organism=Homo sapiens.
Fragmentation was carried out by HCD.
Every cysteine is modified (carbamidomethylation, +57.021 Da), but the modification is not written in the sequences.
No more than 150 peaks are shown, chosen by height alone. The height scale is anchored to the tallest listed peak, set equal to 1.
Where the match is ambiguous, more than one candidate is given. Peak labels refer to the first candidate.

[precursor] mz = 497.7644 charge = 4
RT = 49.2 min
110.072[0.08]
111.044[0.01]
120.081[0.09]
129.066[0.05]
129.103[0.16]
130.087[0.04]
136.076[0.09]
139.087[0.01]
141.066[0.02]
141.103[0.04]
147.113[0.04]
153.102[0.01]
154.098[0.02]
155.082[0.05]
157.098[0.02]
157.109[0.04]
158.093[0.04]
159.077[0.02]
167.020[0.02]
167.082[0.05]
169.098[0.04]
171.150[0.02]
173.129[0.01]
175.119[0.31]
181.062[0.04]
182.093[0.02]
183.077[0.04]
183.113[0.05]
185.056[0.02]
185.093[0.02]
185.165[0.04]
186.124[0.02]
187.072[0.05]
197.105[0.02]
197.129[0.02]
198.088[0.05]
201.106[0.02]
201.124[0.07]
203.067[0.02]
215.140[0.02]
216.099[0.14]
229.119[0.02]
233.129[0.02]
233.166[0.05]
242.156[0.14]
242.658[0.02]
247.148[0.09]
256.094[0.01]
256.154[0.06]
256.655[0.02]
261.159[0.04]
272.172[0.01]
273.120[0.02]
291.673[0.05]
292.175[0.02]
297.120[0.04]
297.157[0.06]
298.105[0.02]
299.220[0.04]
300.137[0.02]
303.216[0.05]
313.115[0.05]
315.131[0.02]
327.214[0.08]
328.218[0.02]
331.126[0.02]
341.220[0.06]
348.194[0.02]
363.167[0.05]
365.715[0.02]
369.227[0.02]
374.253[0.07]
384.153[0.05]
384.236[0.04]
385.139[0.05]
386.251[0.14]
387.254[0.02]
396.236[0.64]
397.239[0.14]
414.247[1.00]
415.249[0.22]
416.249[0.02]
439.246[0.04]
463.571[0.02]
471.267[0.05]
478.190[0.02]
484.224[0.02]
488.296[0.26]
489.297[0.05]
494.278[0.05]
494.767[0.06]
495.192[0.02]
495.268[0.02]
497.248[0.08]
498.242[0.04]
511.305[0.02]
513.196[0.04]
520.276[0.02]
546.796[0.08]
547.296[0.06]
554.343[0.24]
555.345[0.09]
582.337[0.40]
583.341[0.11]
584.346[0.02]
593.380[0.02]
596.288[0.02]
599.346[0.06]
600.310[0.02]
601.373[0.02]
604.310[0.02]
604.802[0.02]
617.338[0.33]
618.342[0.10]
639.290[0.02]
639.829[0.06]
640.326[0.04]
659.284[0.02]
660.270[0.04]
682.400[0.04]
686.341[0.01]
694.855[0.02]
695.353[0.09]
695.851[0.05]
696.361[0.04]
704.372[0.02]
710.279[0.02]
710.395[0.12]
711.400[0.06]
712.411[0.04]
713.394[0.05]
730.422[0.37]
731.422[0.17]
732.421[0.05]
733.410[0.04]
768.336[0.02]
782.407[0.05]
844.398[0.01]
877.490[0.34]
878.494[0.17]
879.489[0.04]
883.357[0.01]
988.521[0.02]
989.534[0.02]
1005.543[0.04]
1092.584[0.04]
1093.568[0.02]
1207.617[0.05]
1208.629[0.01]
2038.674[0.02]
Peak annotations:
414.247 → b(4)
396.236 → b(4)-H2O
582.337 → b(6)
730.422 → y(6)
877.490 → y(7)
617.338 → y(5)
175.119 → y(1)
488.296 → y(4)
554.343 → a(6)
415.249 → b(4) iso1
731.422 → y(6) iso1
878.494 → y(7) iso1
397.239 → b(4)-H2O iso1
386.251 → a(4)
216.099 → internal SQ
710.395 → b(7)
583.341 → b(6) iso1
618.342 → y(5) iso1
120.081 → immonium F
555.345 → a(6) iso1
247.148 → b(5)-H2O++
546.796 → y(9)++
327.214 → b(3)
374.253 → y(3)
201.124 → internal LS
639.829 → y(11)++
711.400 → b(7) iso1
494.767 → y(8)-NH3++
297.157 → internal PAQ
256.154 → b(5)++
547.296 → y(9)++ iso1
732.421 → y(6) iso2
187.072 → internal AD
489.297 → y(4) iso1
291.673 → b(6)++
713.394 → y(6)-NH3
363.167 → internal SQF
183.113 → internal LS-H2O
198.088 → internal SQ-H2O
233.166 → internal FL-CO
167.082 → internal SP-H2O
1207.617 → y(10)
313.115 → internal DSQ-H2O
471.267 → y(4)-NH3
494.278 → b(5)-NH3
303.216 → y(2)
169.098 → internal PA
640.326 → y(11)++ iso1
879.489 → y(7) iso2
1092.584 → y(9)
299.220 → a(3)
682.400 → a(7)
141.103 → internal PA-CO
261.159 → internal FL
158.093 → y(1)-NH3
157.109 → y(1)-H2O
439.246 → y(7)++
1005.543 → y(8)
694.855 → y(12)-H2O++
159.077 → internal AD-CO
185.093 → internal SP
600.310 → y(5)-NH3
203.067 → internal DS
604.310 → y(10)++
331.126 → internal DSQ
365.715 → y(6)++
416.249 → b(4) iso2
197.105 → b(2)-NH3
495.268 → y(8)-NH3++ iso1
256.655 → b(5)++ iso1
292.175 → b(6)++ iso1
387.254 → a(4) iso1
185.056 → internal DS-H2O
511.305 → b(5)
315.131 → internal QAD
988.521 → y(8)-NH3
584.346 → b(6) iso2
157.098 → internal SP-CO
328.218 → b(3) iso1
173.129 → internal LS-CO
1208.629 → y(10) iso1
Assignment: RGLSPAQADSQFLENAKR
How sure: high
Runners-up: none
Molecular formula: C84H138N28O28 | Precursor mass error: +2.5 ppm | Backbone bonds with an ion: 15 of 17 | Precursor neutral mass: 1987.028 Da